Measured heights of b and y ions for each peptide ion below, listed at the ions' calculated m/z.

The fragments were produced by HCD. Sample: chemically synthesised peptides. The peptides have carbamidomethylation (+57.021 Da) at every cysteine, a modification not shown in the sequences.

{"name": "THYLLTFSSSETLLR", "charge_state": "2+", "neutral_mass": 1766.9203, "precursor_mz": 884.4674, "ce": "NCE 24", "mz": [175.119, 239.114, 288.203, 402.177, 502.335, 515.261, 628.345, 718.409, 729.393, 805.441, 833.944, 876.461, 892.473, 963.493, 1039.542, 1140.589, 1253.674, 1366.758, 1529.821, 1593.816], "intensity": [17, 100, 9, 77, 8, 54, 62, 13, 34, 30, 14, 14, 54, 15, 54, 100, 53, 45, 69, 8], "label": ["y1", "b2", "y2", "b3", "y4", "b4", "b5", "y6", "b6", "y7", "y14^2", "b7", "y8", "b8", "y9", "y10", "y11", "y12", "y13", "b14"]}

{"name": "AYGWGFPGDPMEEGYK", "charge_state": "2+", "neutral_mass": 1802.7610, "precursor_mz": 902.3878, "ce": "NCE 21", "mz": [147.113, 235.108, 292.129, 367.198, 478.208, 535.230, 561.742, 635.276, 663.787, 682.298, 756.827, 779.351, 785.338, 853.376, 866.869, 951.400, 968.403, 1025.424, 1122.477, 1269.546, 1326.567], "intensity": [2, 2, 3, 3, 9, 6, 2, 3, 2, 49, 8, 2, 12, 17, 2, 8, 2, 4, 100, 8, 19], "label": ["y1", "b2", "b3", "y3", "b4", "b5", "y10^2", "y11^2", "y12^2", "b6", "y13^2", "b7", "y14^2", "y7", "y15^2", "b9", "y8", "y9", "y10", "y11", "y12"]}

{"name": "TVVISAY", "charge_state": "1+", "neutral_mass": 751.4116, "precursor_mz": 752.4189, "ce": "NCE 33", "mz": [182.081, 201.123, 253.118, 300.192, 340.150, 413.276, 552.303, 571.345], "intensity": [20, 97, 12, 100, 8, 5, 3, 3], "label": ["y1", "b2", "y2", "b3", "y3", "b4", "y5", "b6"]}

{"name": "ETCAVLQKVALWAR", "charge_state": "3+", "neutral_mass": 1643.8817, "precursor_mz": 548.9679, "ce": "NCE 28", "mz": [175.119, 231.098, 246.156, 273.163, 391.128, 422.264, 432.235, 462.165, 486.293, 542.835, 545.319, 561.234, 592.369, 616.357, 627.888, 700.374, 707.903, 715.425, 758.427, 802.376, 843.520, 971.578, 1029.540, 1084.663], "intensity": [7, 7, 7, 4, 1, 18, 42, 2, 16, 100, 49, 2, 76, 89, 85, 2, 98, 43, 22, 2, 21, 7, 2, 2], "label": ["y1", "b2", "y2", "y4^2", "b3", "y7^2", "y3", "b4", "y8^2", "y9^2", "y4", "b5", "y10^2", "y5", "y11^2", "b12^2", "y12^2", "y6", "y13^2", "b7", "y7", "y8", "b9", "y9"]}

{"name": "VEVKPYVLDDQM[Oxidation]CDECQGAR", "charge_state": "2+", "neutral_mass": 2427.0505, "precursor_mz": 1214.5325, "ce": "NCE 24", "mz": [175.119, 229.118, 303.178, 328.187, 431.236, 456.282, 553.334, 591.267, 716.398, 720.309, 815.466, 928.550, 986.895, 995.367, 1043.577, 1050.943, 1091.958, 1100.477, 1142.402, 1158.604, 1270.461, 1385.488, 1500.515, 1613.599, 1708.756, 1712.667, 1837.798, 1972.783], "intensity": [7, 43, 9, 48, 6, 23, 10, 18, 15, 40, 38, 23, 45, 8, 43, 35, 6, 100, 8, 55, 44, 61, 26, 35, 22, 5, 6, 73], "label": ["y1", "b2", "y3", "b3", "y4", "b4", "b5", "y5", "b6", "y6", "b7", "b8", "y16^2", "y8", "b9", "y17^2", "b18^2", "y18^2", "y9", "b10", "y10", "y11", "y12", "y13", "b14", "y14", "b15", "y16"]}

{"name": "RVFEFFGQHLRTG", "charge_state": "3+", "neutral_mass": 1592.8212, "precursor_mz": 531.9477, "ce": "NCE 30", "mz": [292.169, 333.188, 384.709, 403.245, 446.272, 458.243, 532.288, 574.785, 583.331, 679.356, 711.390, 768.411, 826.425, 883.446, 915.480, 1011.505], "intensity": [7, 3, 4, 1, 8, 3, 100, 2, 11, 12, 2, 8, 3, 3, 1, 3], "label": ["y5^2", "y3", "y7^2", "b3", "y4", "y8^2", "b4", "b9^2", "y5", "b5", "y6", "y7", "b6", "b7", "y8", "b8"]}